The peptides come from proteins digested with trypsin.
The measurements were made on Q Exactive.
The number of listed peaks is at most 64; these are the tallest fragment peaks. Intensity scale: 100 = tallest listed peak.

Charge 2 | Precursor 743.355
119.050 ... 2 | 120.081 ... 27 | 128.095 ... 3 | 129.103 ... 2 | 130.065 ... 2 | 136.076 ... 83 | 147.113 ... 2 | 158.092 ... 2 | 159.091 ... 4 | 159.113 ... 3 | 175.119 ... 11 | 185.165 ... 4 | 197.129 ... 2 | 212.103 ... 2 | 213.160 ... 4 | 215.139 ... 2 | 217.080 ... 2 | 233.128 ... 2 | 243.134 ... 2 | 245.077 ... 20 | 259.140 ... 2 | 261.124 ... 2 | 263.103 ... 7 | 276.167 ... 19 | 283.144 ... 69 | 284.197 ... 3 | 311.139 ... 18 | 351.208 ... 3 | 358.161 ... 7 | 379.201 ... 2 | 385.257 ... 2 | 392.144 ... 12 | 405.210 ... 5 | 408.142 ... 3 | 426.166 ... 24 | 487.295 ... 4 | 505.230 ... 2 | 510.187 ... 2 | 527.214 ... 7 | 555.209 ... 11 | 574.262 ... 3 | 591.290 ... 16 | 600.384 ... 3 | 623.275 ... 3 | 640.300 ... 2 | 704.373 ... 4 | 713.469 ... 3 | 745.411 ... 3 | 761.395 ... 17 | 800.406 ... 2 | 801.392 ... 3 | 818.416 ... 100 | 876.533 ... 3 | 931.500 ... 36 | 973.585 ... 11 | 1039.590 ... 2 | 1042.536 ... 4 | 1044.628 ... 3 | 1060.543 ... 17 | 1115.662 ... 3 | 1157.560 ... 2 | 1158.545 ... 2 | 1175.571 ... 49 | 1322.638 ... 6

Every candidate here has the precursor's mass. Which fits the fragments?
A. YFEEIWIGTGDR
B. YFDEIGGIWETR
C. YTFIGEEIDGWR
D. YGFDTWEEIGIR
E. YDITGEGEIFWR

Answer: B, YFDEIGGIWETR. Compare the matched b and y ions: 5 for A, 14 for B, 2 for C, 2 for D and 2 for E.

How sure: 0.99
Fragment annotation:
818.416 → y7
136.076 → imm Y
283.144 → a2
1175.571 → y10
931.500 → y8
120.081 → imm F
426.166 → b3
245.077 → DE internal
276.167 → y2
311.139 → b2
761.395 → y6
1060.543 → y9
591.290 → y4
392.144 → FDE internal
175.119 → y1
555.209 → b4
263.103 → FD internal
358.161 → DEI internal
527.214 → a4
1322.638 → y11
405.210 → y3
704.373 → y5
1042.536 → y9-H2O
159.091 → imm W
574.262 → y4-NH3
801.392 → y7-NH3
259.140 → y2-NH3
217.080 → DE-CO internal
1158.545 → y10-NH3
158.092 → y1-NH3
505.230 → FDEI internal
243.134 → EI internal
1157.560 → y10-H2O
215.139 → EI-CO internal
800.406 → y7-H2O